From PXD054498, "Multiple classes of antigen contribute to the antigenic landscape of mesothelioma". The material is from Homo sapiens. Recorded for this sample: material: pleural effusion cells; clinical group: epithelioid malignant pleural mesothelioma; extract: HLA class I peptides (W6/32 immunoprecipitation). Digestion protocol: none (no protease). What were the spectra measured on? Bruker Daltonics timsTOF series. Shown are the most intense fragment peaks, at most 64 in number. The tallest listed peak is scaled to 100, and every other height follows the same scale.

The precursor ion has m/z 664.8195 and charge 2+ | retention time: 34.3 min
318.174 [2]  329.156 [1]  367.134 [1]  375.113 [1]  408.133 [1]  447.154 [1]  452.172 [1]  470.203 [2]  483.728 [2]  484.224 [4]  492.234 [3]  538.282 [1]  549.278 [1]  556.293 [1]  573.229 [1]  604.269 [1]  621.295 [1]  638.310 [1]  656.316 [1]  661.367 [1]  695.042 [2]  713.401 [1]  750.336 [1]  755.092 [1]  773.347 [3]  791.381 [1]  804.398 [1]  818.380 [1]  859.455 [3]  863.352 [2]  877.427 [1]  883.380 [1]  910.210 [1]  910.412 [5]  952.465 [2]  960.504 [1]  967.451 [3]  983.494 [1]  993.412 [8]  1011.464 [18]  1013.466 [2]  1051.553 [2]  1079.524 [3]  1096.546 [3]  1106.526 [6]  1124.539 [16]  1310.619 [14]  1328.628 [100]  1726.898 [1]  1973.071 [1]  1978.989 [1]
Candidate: (-17.03)-QEAGTFRHTLW, probability 99%
Mods: cyclisation to pyroglutamate on the N-terminus
Formula: C61H85N17O17
Mass error: -4.9 ppm
Backbone bonds with an ion: 6 of 10
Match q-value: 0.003
Species: Homo sapiens
Fragment matches: {"1328.628": "precursor", "1011.464": "b9", "1124.539": "b10", "1106.526": "b10-H2O", "910.412": "b8", "1096.546": "a10", "773.347": "b7", "859.455": "y6", "470.203": "b5", "318.174": "y2", "538.282": "y4-H2O", "452.172": "b5-H2O", "656.316": "precursor-NH3++", "556.293": "y4", "960.504": "y7"}